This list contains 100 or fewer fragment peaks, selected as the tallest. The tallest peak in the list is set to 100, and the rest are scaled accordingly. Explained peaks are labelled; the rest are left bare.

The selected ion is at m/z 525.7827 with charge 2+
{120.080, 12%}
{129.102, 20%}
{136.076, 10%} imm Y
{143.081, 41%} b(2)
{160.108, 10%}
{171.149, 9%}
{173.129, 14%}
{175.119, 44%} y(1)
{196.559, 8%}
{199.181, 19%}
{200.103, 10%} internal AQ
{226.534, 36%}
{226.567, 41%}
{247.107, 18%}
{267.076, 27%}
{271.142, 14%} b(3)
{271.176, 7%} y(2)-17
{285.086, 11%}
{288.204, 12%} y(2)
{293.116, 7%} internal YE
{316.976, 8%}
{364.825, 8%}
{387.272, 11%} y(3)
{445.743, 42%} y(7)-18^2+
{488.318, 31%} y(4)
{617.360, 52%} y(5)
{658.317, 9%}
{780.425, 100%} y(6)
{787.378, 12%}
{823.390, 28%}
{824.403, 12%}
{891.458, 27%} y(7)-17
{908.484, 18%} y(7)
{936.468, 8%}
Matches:
1. AAQYETVIR: very high, 99%
Mods: none | Mass error: +0.3 ppm | Share of listed intensity explained: 58% | Backbone bonds with an ion: 7 of 8 | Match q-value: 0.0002

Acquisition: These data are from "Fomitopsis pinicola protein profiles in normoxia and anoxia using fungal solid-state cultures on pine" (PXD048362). Sample from Fomitopsis pinicola. Cleavage enzyme: trypsin. Tandem mass spectra were obtained on Orbitrap Exploris 480.